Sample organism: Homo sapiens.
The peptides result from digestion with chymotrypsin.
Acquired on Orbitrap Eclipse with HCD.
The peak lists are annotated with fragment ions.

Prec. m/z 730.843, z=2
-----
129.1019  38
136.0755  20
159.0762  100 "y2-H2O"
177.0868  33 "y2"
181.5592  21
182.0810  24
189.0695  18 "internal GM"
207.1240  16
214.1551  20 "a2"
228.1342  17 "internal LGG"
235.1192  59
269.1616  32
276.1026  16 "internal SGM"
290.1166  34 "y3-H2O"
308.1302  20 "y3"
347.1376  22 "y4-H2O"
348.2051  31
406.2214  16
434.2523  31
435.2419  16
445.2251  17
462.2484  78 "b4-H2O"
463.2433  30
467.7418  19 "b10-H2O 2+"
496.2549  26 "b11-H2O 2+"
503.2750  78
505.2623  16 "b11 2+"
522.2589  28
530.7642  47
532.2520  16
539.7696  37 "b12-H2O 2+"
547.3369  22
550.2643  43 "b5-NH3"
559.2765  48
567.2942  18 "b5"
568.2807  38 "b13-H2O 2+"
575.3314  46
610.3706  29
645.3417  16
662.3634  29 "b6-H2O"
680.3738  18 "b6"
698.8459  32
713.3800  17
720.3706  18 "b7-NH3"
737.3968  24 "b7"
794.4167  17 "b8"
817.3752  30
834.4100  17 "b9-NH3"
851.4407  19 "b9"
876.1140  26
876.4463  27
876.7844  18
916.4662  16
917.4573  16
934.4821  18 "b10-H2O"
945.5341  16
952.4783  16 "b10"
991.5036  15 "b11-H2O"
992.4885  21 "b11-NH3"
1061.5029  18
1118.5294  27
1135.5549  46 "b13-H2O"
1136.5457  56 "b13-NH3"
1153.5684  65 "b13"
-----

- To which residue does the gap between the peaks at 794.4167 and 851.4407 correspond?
  Here the gap is 57.0240, a match for glycine (G) with its residue mass of 57.0215.

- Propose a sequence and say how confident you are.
  QLTHSLGGGTGSGMGT (99%)

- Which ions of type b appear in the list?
  b5, b6, b7, b8, b9, b10, b11 and b13.

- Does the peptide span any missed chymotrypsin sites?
  Yes, 2; the enzyme did not cut after L2 and L6.

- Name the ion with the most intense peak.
  Assignment for m/z 159.0762: y2-H2O, i.e. the last 2 residues (GT), charge 1+ after loss of water.

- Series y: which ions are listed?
  y2 and y3.